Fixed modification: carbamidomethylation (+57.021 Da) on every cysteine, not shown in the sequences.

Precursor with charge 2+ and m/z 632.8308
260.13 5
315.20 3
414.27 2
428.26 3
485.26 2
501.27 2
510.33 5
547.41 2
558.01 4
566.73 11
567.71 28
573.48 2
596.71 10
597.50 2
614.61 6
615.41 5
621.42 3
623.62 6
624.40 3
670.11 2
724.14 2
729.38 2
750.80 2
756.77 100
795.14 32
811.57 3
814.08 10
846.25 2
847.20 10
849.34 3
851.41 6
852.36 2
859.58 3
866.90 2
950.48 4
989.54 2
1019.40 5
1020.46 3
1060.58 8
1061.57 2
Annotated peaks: 315.20 [b3] | 414.27 [b4] | 485.26 [b5] | 851.41 [y8] | 852.36 [y8 13C] | 950.48 [y9] | 989.54 [b10] | 1060.58 [b11] | 1061.57 [b11 13C]
Suggested sequence: SNLVAKSTTSAW
Probability correct: 0.90
Modified residues: none
Theoretical neutral mass: 1263.6459 Da
Mass error: +0.9 ppm
Intensity explained: 10%
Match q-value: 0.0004
Species: Homo sapiens
Stretches of unproven order: S1-L3, K6-S10

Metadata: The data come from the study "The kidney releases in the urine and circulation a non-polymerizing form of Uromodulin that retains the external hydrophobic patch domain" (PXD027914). Sample from Homo sapiens. Recorded for this sample: method: Orbitrap Fusion Lumos, chymotrypsin digest, CID. The protein sample was treated with chymotrypsin for digestion. Fragmentation mode: CID. Expect fragment mass errors of up to 0.5 m/z.